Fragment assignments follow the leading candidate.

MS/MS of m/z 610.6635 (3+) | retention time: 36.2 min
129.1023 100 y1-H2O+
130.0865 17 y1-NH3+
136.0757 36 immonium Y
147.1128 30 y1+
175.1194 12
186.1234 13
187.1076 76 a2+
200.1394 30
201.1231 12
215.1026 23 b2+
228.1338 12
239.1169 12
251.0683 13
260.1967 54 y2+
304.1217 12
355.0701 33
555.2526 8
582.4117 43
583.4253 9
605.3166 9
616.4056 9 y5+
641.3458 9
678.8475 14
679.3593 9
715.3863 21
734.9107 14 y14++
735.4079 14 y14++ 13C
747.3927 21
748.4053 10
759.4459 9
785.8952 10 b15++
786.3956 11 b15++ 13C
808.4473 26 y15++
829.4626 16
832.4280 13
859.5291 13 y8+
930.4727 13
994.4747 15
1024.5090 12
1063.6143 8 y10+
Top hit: DVFGKGYGFGSVKLDLK, 90%
Calculated mass: 1828.9723 Da; Precursor error: -2.0 ppm; Bonds covered: 7 of 16; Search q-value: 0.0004

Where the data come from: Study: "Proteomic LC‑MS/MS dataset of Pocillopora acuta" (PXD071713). The analysed material came from Pocillopora acuta. Proteolytic enzyme: trypsin. The fragmentation method was HCD, and the measurements were made on Q Exactive HF.